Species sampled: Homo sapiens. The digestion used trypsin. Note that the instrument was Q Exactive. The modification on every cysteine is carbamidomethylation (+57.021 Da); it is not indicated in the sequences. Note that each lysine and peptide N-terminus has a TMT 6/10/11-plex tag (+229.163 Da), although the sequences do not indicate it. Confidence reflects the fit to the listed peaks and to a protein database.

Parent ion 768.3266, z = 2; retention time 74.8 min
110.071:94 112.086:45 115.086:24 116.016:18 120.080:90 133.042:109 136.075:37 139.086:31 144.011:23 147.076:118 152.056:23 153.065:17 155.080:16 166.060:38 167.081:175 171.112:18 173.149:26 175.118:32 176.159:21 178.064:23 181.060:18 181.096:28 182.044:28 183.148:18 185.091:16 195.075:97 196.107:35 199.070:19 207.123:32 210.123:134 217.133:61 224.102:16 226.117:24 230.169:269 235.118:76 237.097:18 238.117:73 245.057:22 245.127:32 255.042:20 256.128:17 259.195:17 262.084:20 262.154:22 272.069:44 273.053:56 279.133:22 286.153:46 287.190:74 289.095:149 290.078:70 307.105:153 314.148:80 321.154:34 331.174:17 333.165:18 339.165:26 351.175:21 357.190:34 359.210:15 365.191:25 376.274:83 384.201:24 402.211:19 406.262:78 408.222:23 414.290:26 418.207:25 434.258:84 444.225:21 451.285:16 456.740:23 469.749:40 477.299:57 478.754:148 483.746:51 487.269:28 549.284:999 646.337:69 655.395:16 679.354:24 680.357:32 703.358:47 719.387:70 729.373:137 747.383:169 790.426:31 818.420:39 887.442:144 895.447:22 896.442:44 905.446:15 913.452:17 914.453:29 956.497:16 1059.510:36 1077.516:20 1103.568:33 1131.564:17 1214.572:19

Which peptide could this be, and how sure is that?
1. GFDPTAS[Phospho]PFCQ - 99%

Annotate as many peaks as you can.
imm F (120.080), imm C(cam) (133.042), y1 (147.076), whole tag (230.169), a1 (259.195), b1 (287.190), y2-H2O (289.095), y2-NH3 (290.078), y2 (307.105), a2 (406.262), b2 (434.258), b3 (549.284), b4 (646.337), a5 (719.387), b5-H2O (729.373), b5 (747.383), a6 (790.426), b6 (818.420), b7-H3PO4 (887.442), b9-H3PO4 (1131.564)

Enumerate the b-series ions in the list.
b1, b2, b3, b4, b5 and b6.

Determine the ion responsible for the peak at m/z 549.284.
m/z 549.284 represents b3, namely the first 3 residues (GFD), charge 1+.